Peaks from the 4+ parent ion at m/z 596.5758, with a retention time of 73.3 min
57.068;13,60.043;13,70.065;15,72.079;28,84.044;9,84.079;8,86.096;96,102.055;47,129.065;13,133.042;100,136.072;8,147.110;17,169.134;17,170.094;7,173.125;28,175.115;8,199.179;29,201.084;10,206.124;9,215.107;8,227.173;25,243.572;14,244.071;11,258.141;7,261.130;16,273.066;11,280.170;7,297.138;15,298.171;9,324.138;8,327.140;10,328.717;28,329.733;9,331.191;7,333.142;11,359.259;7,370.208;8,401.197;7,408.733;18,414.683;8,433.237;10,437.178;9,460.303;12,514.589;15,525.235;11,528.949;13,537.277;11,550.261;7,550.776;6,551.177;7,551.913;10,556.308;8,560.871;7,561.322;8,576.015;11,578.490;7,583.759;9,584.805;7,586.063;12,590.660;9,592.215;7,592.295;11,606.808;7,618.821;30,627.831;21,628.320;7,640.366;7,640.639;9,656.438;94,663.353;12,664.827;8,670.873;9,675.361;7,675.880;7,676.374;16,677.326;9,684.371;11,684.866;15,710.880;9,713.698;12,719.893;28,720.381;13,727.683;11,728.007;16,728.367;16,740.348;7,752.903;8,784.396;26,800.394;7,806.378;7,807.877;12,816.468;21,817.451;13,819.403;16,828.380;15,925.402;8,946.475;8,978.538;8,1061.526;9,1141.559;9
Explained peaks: {"y(1)": 147.110, "y(3)": 359.259, "y(4)": 460.303, "y(6)": 656.438, "y(6)^2": 328.717, "y(7)": 816.468, "y(7)^2": 408.733, "b(2)": 227.173, "b(12)^2": 627.831, "b(13)^2": 684.371, "b(14)^2": 719.893, "b(15)^2": 784.396, "y(10)-H2O^2": 556.308, "b(7)-CH4SO": 640.366, "b(8)-H2O": 800.394, "b(12)-H2O^2": 618.821, "b(13)-H2O^2": 675.361, "b(14)-H2O^2": 710.880, "a(2)": 199.179, "internal PVT": 298.171, "internal SLAE": 401.197, "immonium S": 60.043, "immonium P": 70.065, "immonium V": 72.079, "immonium E-H2O": 84.044, "immonium K-NH3": 84.079, "immonium L/I": 86.096, "immonium E": 102.055, "immonium C(cam)": 133.042}
Possible peptides:
- LIM[Oxidation]GSVSNHVISLAEC[Carbamidomethyl]PVTIVK: 0.90
Theoretical neutral mass: 2382.2651 Da | Explained intensity: 50% | Backbone bonds with an ion: 9 of 21 | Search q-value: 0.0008 | From protein: UspA domain-containing protein (L484_023651, W9RS34) | Position in protein: 136-157 | Neutral mass: 2382.274 Da | Order taken from the database: M3-S12, P17-V18, I20-V21

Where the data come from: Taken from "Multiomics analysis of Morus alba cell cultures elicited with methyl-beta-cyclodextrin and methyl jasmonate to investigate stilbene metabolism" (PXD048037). Species sampled: Morus alba. Sample conditions: material: suspension culture cells; extract: total protein, phenol extraction, tryptic digest. The protease used was trypsin. Acquisition details: instrument 6550 iFunnel Q-TOF LC/MS, fragmentation CID.